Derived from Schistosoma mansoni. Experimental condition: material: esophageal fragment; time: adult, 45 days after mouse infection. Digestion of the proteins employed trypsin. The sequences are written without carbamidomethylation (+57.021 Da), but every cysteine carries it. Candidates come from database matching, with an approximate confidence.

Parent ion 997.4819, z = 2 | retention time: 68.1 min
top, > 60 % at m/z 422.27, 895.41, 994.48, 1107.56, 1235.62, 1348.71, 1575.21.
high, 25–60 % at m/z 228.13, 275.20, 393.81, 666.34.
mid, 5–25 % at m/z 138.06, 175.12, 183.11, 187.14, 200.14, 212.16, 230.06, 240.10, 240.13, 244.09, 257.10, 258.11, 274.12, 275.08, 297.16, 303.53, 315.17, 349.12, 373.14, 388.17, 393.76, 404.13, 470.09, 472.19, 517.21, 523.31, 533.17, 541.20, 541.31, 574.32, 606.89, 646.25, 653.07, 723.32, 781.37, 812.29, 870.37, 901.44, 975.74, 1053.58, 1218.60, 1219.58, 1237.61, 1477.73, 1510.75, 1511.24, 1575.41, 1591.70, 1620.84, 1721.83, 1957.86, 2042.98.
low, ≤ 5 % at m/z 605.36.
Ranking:
- ICNEELQLVNDFCLAR (99%)
Mods: only the fixed ones
Precursor mass error: +4.8 ppm
Matched intensity: 49%
Bond coverage: 11 of 15
Taxon: Schistosoma mansoni
Neutral mass: 1992.949 Da
Order not shown by the fragments: I1-C2, F12-A15
Fragment annotation: y1+ (175.12); internal NE (244.09); b2+ (274.12); internal CN (275.08); internal NEE (373.14); b3+ (388.17); internal CNE (404.13); b4+ (517.21); internal CNEE (533.17); b5+ (646.25); y5+ (666.34); y6+ (781.37); b7-NH3+ (870.37); y7+ (895.41); y8+ (994.48); y9+ (1107.56); y10-NH3+ (1218.60); y10+ (1235.62); y11+ (1348.71); y12+ (1477.73)